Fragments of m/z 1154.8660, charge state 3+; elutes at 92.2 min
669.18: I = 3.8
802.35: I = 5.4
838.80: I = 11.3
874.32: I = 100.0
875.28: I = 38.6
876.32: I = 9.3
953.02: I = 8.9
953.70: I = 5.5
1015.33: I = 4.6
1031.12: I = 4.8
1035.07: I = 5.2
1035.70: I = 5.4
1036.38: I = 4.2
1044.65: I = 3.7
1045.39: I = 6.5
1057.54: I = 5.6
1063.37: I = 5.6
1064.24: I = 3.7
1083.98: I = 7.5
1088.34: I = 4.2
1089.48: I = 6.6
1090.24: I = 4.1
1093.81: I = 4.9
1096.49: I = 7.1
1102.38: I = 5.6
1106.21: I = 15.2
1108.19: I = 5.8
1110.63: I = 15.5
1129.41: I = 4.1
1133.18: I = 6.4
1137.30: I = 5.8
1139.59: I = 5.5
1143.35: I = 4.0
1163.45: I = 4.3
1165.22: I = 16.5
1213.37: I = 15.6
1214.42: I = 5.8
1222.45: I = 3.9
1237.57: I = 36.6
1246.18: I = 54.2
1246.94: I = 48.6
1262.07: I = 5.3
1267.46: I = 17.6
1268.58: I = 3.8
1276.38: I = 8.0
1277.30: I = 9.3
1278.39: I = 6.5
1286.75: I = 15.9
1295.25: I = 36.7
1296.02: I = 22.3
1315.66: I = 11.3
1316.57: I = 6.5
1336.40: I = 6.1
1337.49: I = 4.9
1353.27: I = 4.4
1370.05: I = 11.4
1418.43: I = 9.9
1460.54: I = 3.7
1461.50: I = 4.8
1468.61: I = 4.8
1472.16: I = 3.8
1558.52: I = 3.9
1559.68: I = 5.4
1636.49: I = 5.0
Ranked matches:
  [+229.1629]-VTVTEDPHIDSHDNDS[+79.9663]DIQSSTEELTLR [0.85]
Modified residues: a TMT 6/10/11-plex tag on the N-terminus and phosphorylation on S16
Formula: C137[13C]4H226N38[15N]O60P
Calculated monoisotopic mass: 3461.5674 Da
From protein: Microtubule-associated tumor suppressor 1 homolog (Mtus1, Q5HZI1)
Marked peaks: y9 = 1035.70, y10 = 1163.45, y11 = 1276.38, y22(2+) = 1295.25, b6 = 874.32, b13(2+) = 838.80, b15(2+) = 953.02, y21-H2O(2+) = 1237.57, y22-H3PO4(2+) or y21(2+) = 1246.18, b6 M+1 = 875.28

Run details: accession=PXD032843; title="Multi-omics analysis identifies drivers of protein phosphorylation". Derived from Mus musculus. Recorded for this sample: strain: Collaborative Cross strains (mixed in multiplex); material: liver; treatment: fasted 6 hours; extract: Fe-NTA phosphopeptide enrichment; multiplexed samples: male and female mice of 58 Collaborative Cross strains plus pooled reference. Protein digestion was performed with trypsin. Spectra were acquired by CID fragmentation. Fragment masses are of low resolution, good to about 0.5 m/z.